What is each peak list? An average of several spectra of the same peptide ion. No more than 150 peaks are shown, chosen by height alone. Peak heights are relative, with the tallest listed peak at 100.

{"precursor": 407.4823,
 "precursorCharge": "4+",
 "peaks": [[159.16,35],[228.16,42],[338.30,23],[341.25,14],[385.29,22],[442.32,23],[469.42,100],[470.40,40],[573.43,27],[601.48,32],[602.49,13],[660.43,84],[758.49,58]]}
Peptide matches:
#1 ARVGLTGLTVAEHFR: 60%
What each peak is:
- b2, 228.16
- y9-NH3³⁺ or y9-H2O³⁺, 338.30
- y3-NH3, 442.32
- y6, 758.49

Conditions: Source species: Zea mays. Tandem mass spectra were obtained by HCD. Fragment m/z values are accurate only to about 0.5.